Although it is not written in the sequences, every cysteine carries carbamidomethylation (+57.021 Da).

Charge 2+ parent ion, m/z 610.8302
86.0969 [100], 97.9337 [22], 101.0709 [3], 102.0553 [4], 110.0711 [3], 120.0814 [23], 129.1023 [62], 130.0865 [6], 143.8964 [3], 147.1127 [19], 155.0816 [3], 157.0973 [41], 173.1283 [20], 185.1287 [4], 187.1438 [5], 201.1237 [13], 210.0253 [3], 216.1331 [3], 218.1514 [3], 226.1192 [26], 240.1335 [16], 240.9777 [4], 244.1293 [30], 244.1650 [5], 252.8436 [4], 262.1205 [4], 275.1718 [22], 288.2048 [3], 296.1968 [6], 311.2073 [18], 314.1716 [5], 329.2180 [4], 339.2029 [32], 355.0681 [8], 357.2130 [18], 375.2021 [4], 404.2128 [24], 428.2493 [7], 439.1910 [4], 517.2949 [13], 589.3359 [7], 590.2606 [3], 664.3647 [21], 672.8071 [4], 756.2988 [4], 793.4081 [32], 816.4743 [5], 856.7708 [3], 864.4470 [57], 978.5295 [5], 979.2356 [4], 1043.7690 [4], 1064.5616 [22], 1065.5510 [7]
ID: [Carbamyl]-LSLAEFIEGAK
Probability: 90%
PTMs: carbamylation on the N-terminus | Calculated monoisotopic mass: 1219.6449 Da | Error: +0.8 ppm | Cleavages seen: 10 of 10 | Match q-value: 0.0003 | Observed mass: 1219.646 Da
What each peak is: 86.0969 -> imm L/I; 129.1023 -> a1; 864.4470 -> y8; 157.0973 -> b1; 793.4081 -> y7; 339.2029 -> b3-H2O; 244.1293 -> b2; 226.1192 -> b2-H2O; 404.2128 -> y4; 120.0814 -> imm F; 1064.5616 -> y10; 275.1718 -> y3; 664.3647 -> y6; 147.1127 -> y1; 357.2130 -> b3; 517.2949 -> y5; 201.1237 -> y2-NH3; 428.2493 -> b4; 130.0865 -> y1-NH3; 314.1716 -> internal-LAE; 329.2180 -> a3; 185.1287 -> internal-LA; 102.0553 -> imm E; 216.1331 -> a2; 218.1514 -> y2

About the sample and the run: This one is from Nematostella vectensis. Protein cleavage by trypsin. Mass spectrometer: Q Exactive. Fragmentation method: HCD.